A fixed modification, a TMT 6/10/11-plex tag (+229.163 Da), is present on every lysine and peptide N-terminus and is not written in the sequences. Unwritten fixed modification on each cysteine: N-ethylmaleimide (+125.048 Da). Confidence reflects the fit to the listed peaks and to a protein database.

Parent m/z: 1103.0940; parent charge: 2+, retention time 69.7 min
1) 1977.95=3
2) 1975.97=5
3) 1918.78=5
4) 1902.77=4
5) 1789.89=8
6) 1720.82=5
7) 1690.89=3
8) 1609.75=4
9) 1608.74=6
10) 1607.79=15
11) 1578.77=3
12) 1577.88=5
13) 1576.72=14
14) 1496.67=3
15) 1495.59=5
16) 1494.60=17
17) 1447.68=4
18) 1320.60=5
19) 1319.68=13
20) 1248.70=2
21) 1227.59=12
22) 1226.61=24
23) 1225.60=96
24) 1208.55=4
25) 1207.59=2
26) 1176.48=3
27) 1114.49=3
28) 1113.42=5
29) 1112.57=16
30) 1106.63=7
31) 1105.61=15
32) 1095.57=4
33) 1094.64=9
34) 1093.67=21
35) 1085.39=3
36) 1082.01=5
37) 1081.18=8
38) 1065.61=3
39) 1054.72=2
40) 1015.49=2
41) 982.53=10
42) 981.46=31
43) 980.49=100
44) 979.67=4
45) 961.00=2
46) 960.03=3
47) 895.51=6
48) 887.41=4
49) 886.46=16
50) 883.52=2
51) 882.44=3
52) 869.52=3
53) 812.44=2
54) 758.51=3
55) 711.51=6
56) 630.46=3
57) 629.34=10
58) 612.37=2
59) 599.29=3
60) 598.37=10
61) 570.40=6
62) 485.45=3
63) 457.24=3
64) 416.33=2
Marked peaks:
416.33: y(3)
629.34: y(5)
758.51: y(6)
886.46: y(7)
1015.49: y(8)
1112.57: y(9)
1225.60: y(10)
1494.60: y(13)
1607.79: y(14)
1720.82: y(15)
960.03: y(17)++
598.37: b(4)
711.51: b(5)
883.52: b(7)
980.49: b(8)
1093.67: b(9)
1319.68: b(11)
1447.68: b(12)
1576.72: b(13)
1690.89: b(14)
1789.89: b(15)
612.37: y(5)-NH3
869.52: y(7)-NH3
1207.59: y(10)-H2O
1208.55: y(10)-NH3
457.24: a(3)
570.40: a(4)
1065.61: a(9)
599.29: b(4) M+1
630.46: y(5) M+1
887.41: y(7) M+1
981.46: b(8) M+1
1094.64: b(9) M+1
1113.42: y(9) M+1
1226.61: y(10) M+1
1320.60: b(11) M+1
1495.59: y(13) M+1
1577.88: b(13) M+1
1608.74: y(14) M+1
Sequence: GPTLLDGD[-18.0106]LPEQENVLQR
ID confidence: medium, 80%
Other candidates: GPTLLD[-18.0106]GDLPEQENVLQR (very low, 10%)
Source protein: Perilipin-1 (Plin1, Q8CGN5)
Neutral mass: 2204.173 Da

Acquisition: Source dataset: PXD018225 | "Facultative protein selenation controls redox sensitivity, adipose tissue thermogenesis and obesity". The sample was sourced from Mus musculus. The enzyme used for digestion was trypsin. Spectra were acquired by CID fragmentation; the instrument was LTQ Orbitrap Velos. Fragments were measured at unit resolution, so match them within 0.5 m/z.